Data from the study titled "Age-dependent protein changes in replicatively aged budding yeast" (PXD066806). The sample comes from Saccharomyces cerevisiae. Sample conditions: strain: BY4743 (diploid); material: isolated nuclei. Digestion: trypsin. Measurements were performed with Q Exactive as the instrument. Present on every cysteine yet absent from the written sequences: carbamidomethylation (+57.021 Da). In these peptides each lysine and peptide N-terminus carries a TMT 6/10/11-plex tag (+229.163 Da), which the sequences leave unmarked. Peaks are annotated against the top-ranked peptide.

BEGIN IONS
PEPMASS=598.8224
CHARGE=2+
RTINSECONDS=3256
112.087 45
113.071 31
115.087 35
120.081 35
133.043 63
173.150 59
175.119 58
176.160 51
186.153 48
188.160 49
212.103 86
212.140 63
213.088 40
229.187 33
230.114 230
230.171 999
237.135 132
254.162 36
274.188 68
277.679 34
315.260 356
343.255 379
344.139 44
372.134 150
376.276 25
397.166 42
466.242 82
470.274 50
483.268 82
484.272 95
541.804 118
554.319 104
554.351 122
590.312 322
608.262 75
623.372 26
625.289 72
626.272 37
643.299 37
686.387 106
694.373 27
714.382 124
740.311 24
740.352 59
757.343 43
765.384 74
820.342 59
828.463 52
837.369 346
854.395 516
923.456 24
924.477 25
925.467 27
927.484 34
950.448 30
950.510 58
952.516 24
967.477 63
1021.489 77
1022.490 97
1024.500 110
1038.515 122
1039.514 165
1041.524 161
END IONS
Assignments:
y2 +PN: 230.114
y4 +PR: 483.268
y5 +C: 643.299
y6 +N: 757.343
y7 +P: 854.395
b1 +L: 343.255
b3 +PN: 554.351
b4 +C: 714.382
b6++ +PR: 484.272
y2-H2O: 212.103
y2-NH3: 213.088
y4-NH3: 466.242
y5-NH3: 626.272
y6-NH3: 740.311
y7-NH3: 837.369
b6-NH3: 950.510
a1: 315.260
a4: 686.387
p-NH3++: 590.312
PR internal: 254.162
PNC internal: 372.134
PNCPR internal: 625.289
R-NH3 immonium: 112.087
C(cam) immonium: 133.043
whole tag: 230.171
Hits:
* LPNCPRPN | 99%
PTMs: only the fixed ones; Theoretical neutral mass: 1195.6335 Da; Error: -2.7 ppm; Backbone bonds with an ion: 5 of 7; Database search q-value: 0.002; Protein's organism: Saccharomyces cerevisiae; Peptide ends: one end was not made by the enzyme; Order not shown by the fragments: P5-R6, P7-N8